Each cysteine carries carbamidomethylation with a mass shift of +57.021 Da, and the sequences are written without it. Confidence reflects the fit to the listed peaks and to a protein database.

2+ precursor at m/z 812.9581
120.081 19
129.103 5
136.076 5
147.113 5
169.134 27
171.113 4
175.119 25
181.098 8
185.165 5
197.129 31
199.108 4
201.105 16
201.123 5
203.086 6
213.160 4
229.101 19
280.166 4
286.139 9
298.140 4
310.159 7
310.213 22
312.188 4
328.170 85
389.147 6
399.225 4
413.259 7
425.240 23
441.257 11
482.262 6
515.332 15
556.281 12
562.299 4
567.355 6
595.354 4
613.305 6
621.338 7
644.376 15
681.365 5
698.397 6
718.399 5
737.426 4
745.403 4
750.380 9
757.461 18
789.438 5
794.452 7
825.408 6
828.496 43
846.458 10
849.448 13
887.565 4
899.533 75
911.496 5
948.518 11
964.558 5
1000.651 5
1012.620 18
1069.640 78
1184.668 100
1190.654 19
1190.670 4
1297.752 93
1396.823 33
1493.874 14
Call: MPVLDGLAAIEQLVR (prob. 0.99)
Monoisotopic mass: 1623.9018 Da | Matched intensity: 79% | Bonds covered: 12 of 14 | Species: Streptomyces rimosus
Peaks accounted for:
169.134 → internal PV-CO
171.113 → internal GL
175.119 → y1
185.165 → internal VL-CO
197.129 → internal PV
201.105 → a2
213.160 → internal VL
229.101 → b2
286.139 → internal LDG
310.159 → b3-H2O
310.213 → internal PVL
328.170 → b3
399.225 → internal LDGL
413.259 → a4
425.240 → internal PVLD
441.257 → b4
482.262 → internal PVLDG
515.332 → y4
556.281 → b5
613.305 → b6
644.376 → y5
757.461 → y6
828.496 → y7
899.533 → y8
1012.620 → y9
1069.640 → y10
1184.668 → y11
1297.752 → y12
1396.823 → y13
1493.874 → y14

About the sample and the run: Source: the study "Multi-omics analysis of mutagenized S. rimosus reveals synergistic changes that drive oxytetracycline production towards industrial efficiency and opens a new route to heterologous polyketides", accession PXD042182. The sample was prepared from Streptomyces rimosus subsp. rimosus. Recorded for this sample: material: cells. Proteolytic enzyme: trypsin. Instrument of acquisition: Q Exactive HF. Fragments with a clear isotope pattern were recalculated as singly charged ions.